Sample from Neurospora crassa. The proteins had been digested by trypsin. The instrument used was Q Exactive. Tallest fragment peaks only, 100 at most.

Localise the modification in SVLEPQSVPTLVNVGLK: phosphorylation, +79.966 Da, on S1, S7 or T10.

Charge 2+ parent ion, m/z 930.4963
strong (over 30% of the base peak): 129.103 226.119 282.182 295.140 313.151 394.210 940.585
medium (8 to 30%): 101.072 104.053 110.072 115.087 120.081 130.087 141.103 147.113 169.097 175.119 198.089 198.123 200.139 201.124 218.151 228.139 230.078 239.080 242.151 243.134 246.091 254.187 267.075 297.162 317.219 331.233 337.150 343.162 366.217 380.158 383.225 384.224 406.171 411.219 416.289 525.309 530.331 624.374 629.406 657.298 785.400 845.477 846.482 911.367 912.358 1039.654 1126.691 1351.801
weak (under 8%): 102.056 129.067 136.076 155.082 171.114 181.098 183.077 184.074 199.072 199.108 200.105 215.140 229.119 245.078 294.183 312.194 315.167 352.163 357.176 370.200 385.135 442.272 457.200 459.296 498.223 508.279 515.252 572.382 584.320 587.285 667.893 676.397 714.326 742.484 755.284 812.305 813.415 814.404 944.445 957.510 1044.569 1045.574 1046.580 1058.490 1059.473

S1 carries the modification: S[Phospho]VLEPQSVPTLVNVGLK. The fragment evidence, b2 at 267.075, b3 at 380.158 and y13 at 1351.801, agrees with S1 but not with S7. On the basis of b2 at 267.075, b3 at 380.158 and y9 at 940.585, the site that fits is S1, not T10.

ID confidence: 99%
Peak assignments: {"101.072": "immonium Q", "102.056": "immonium E", "129.103": "y1-H2O", "130.087": "y1-NH3", "147.113": "y1", "169.097": "b2-H3PO4", "239.080": "a2", "267.075": "b2", "282.182": "b3-H3PO4", "294.183": "internal-PTL-H2O", "295.140": "internal-PQS-H2O", "312.194": "internal-PTL", "313.151": "internal-PQS", "315.167": "internal-QSV", "317.219": "y3", "352.163": "a3", "380.158": "b3", "384.224": "internal-NVGL", "416.289": "y4", "508.279": "b5-H3PO4", "530.331": "y5", "624.374": "internal-PTLVNV", "629.406": "y6", "667.893": "y13-NH3 2+", "676.397": "y13 2+", "742.484": "y7", "940.585": "y9", "1039.654": "y10", "1126.691": "y11", "1351.801": "y13"}